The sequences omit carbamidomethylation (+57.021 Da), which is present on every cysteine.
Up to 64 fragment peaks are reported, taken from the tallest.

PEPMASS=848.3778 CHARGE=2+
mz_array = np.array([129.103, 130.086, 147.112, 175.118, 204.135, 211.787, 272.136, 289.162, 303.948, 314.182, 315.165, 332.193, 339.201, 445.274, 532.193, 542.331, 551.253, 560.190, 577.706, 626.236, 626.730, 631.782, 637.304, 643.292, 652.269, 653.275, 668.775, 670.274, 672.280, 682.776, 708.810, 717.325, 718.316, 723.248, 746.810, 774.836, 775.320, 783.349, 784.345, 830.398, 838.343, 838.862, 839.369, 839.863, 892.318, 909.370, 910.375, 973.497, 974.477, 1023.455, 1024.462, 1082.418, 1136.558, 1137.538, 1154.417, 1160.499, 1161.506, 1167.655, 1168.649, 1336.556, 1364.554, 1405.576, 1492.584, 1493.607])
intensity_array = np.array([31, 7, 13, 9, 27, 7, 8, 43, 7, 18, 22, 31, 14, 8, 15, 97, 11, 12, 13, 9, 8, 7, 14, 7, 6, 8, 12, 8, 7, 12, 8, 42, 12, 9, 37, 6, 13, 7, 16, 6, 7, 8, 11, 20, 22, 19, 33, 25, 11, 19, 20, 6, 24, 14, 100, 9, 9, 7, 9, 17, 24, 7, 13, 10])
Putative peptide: FDCHYCRDPLQGK
Estimated confidence: probable
Modifications: only the fixed ones
Elemental formula: C72H106N22O22S2
Mass error: +6.9 ppm
Protein match: Four and a half LIM domains protein 1 (Fhl1, P97447)
Location: 5-17
Protein's organism: Mus musculus
Fragment annotation: 147.112 (y1); 204.135 (y2); 332.193 (y3); 445.274 (y4); 542.331 (y5); 973.497 (y8); 1136.558 (y9); 637.304 (y10(2+)); 717.325 (y11(2+)); 774.836 (y12(2+)); 560.190 (b4); 723.248 (b5); 1154.417 (b8); 577.706 (b8(2+)); 626.236 (b9(2+)); 1364.554 (b10); 682.776 (b10(2+)); 1492.584 (b11); 746.810 (b11(2+)); 775.320 (b12(2+)); 129.103 (y1-H2O); 130.086 (y1-NH3); 314.182 (y3-H2O); 315.165 (y3-NH3); 708.810 (y11-NH3(2+)); 532.193 (a4); 1336.556 (a10); 839.369 (parent-H2O(2+)); 839.863 (parent-NH3(2+)); 272.136 (int. RD); 339.201 (int. PLQ)

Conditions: Sample source (organism): Mus musculus. The enzyme used for digestion was trypsin. Instrument and fragmentation method: Q Exactive HF, HCD.